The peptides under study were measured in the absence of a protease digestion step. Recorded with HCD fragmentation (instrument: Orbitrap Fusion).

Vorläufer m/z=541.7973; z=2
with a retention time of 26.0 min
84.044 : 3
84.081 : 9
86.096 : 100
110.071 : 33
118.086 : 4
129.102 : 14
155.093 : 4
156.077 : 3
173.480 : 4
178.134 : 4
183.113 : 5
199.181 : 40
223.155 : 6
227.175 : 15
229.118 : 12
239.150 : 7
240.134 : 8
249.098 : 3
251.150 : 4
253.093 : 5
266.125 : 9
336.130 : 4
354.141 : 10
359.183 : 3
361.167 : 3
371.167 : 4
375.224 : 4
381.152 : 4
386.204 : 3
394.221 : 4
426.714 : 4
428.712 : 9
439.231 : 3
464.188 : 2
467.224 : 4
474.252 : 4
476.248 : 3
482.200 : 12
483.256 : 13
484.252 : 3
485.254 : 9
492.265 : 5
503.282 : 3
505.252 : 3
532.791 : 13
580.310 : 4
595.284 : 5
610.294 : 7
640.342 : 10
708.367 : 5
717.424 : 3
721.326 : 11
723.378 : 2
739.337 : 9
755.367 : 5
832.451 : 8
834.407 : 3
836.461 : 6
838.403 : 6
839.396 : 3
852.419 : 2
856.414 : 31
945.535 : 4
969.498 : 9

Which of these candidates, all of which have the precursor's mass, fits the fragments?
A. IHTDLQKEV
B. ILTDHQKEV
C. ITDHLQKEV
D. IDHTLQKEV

B, i.e. ILTDHQKEV. The b and y ion matches total 12 for A, 14 for B, 10 for C and 12 for D.

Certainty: 99%
Assigned peaks: 86.096 = imm. L/I, 199.181 = a2+, 110.071 = imm. H, 856.414 = y7+, 227.175 = b2+, 532.791 = prec-H2O++, 483.256 = b8++, 482.200 = int TDHQ, 229.118 = y2-H2O+, 354.141 = int TDH, 640.342 = y5+, 485.254 = y8++, 969.498 = y8+, 428.712 = y7++, 84.081 = imm. K-NH3, 266.125 = int HQ, 836.461 = b7+, 838.403 = y7-H2O+, 755.367 = y6+, 708.367 = b6+, 253.093 = int DH, 375.224 = y3+, 118.086 = y1+, 336.130 = int TDH-H2O, 580.310 = b5+, 474.252 = b8-H2O++, 381.152 = int DHQ, 394.221 = int HQK, 503.282 = y4+, 84.044 = imm. E-H2O, 839.396 = y7-NH3+, 386.204 = int QKE, 476.248 = y8-H2O++
Likely interfering peptide: HLDTDVKRV/2 at m/z 541.80, with 251.150 = b2+, 467.224 = b4+, 717.424 = y6+, 832.451 = y7+, 945.535 = y8+